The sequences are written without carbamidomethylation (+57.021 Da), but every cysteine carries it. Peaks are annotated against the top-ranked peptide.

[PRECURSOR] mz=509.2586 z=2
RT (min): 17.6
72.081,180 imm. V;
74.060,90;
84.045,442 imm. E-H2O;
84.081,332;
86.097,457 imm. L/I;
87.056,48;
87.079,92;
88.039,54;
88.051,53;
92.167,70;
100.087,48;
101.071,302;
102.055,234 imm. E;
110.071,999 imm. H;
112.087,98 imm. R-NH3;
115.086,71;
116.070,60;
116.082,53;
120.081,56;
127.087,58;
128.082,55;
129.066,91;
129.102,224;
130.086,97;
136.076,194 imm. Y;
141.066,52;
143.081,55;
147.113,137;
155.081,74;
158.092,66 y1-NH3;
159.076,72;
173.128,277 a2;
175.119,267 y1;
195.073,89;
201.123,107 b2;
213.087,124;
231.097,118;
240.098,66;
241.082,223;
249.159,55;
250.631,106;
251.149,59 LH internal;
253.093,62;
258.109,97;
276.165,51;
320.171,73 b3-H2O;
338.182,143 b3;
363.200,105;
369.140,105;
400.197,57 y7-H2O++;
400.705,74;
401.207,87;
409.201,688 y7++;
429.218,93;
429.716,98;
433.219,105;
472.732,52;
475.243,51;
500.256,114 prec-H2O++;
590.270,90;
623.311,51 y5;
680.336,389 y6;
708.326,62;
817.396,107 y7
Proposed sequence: SLHGEYVGR [confident]
Modifications: none | Chemical formula: C44H68N14O14 | Monoisotopic mass: 1016.5039 Da | Matched intensity: 55% | Bonds covered: 4 of 8 | Protein: Sodium-driven chloride bicarbonate exchanger (Slc4a10, Q5DTL9) | Position in protein: 705-713 | Organism: Mus musculus | Residues whose order the peaks leave open: S1-L2, E5-G8

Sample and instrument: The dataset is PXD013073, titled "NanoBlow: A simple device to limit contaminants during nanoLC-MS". Organism(s): Mus musculus. Experimental condition: material: brain tryptic digest; dose: 100 ng peptide injected. Protease for the digest: trypsin. Instrument: Q Exactive; fragmentation: HCD.